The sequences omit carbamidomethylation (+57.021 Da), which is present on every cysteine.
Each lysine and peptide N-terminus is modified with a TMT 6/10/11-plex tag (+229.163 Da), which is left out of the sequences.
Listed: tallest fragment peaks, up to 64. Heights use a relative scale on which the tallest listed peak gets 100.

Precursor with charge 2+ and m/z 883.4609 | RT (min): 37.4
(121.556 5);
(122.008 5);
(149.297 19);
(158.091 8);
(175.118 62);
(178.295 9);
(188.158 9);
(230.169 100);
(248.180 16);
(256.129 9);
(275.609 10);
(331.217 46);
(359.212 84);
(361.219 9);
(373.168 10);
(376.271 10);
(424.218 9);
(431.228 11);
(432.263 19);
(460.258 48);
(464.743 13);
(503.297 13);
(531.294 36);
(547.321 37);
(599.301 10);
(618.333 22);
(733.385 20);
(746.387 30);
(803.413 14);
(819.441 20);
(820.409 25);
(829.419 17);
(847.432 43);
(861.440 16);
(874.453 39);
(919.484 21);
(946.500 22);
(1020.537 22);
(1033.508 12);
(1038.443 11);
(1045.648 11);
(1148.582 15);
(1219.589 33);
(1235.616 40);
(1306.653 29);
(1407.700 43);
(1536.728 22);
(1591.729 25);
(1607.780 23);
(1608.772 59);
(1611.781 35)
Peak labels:
y1+ +R	175.118
y3+ +SV	361.219
y5+ +VS	547.321
y7+ +GE	733.385
y8+ +S	820.409
y9+ +V	919.484
y10+ +T	1020.537
y11+ +Q	1148.582
y12+ +S	1235.616
y13+ +A	1306.653
y14+ +T	1407.700
b1+ +E	359.212
b2+ +T	460.258
b3+ +A	531.294
b4+ +S	618.333
b5+ +Q	746.387
b6+ +T	847.432
b7+ +V	946.500
b10+ +SGE	1219.589
y1-NH3+	158.091
y4-NH3+	431.228
b6-H2O+	829.419
a1+	331.217
a2+	432.263
a3+	503.297
a6+	819.441
precursor-H2O++	874.453
int(VSGE)	373.168
cleaved tag	230.169
Likeliest peptide: ETASQTVSGEVSSVR, probability 0.99
PTMs: only the fixed ones
Calculated mass: 1764.9057 Da
Precursor error: +0.9 ppm
Explained intensity: 72%
Measured neutral mass: 1764.907 Da
Residues the ladder does not order: G9-E10, V11-S12, S13-V14

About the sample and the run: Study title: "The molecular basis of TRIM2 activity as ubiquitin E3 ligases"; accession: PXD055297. Organisms in this study: Homo sapiens and Mus musculus. The sample: method: TMT isobaric labelling, high pH reversed-phase fractionation, nanoLC-MS/MS DDA; fraction: fraction 3. Digestion of the proteins employed trypsin. The fragments were produced by HCD.